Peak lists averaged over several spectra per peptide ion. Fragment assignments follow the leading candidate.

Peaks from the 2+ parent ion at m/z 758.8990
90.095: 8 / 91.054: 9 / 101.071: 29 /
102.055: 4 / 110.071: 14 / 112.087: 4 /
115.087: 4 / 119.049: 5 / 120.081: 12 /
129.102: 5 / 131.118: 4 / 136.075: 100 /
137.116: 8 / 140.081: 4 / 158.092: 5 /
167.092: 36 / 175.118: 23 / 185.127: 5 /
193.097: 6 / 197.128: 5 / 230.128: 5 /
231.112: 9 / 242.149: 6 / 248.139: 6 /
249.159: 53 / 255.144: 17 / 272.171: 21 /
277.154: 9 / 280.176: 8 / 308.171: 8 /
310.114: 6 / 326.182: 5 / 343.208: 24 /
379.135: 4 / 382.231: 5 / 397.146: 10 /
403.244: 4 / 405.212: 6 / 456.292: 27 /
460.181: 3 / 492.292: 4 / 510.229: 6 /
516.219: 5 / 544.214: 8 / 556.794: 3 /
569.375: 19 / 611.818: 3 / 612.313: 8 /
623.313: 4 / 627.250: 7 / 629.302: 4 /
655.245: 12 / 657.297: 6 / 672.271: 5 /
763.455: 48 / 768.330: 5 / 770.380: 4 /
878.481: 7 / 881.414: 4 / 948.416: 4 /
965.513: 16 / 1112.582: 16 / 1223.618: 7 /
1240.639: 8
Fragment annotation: {"101.071": "Imm-Q", "110.071": "Imm-H", "112.087": "Imm-R-NH3", "120.081": "Imm-F", "136.075": "Imm-Y", "158.092": "y1-NH3", "175.118": "y1", "185.127": "int. IA", "242.149": "int. IQ", "249.159": "a2", "255.144": "y2-NH3", "272.171": "y2", "277.154": "b2", "280.176": "int. H[+57.0215]I-CO", "308.171": "int. H[+57.0215]I", "310.114": "int. DH[+57.0215]", "326.182": "y3-NH3", "343.208": "y3", "379.135": "int. SDH[+57.0215]-H2O", "382.231": "y6 2+", "397.146": "int. SDH[+57.0215]", "405.212": "b3", "456.292": "y4", "492.292": "int. H[+57.0215]IIA", "510.229": "int. SDH[+57.0215]I", "544.214": "int. FSDH[+57.0215]", "556.794": "y9 2+", "569.375": "y5", "611.818": "y10-H2O 2+", "612.313": "y10-NH3 2+", "623.313": "b10 2+", "763.455": "y6", "878.481": "y7", "948.416": "b7", "965.513": "y8", "1112.582": "y9", "1223.618": "y10-NH3", "1240.639": "y10"}
Best match: YIQFSDH[+57.0215]IIAPR (prob. 99%)
Modified residues: carbamidomethylation on H7 | Protein: Metal-binding protein ZinT (zinT, P76344) | Position in protein: 161-172 | Organism: Escherichia coli

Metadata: Source species: Escherichia coli. Ion dissociation was performed by HCD.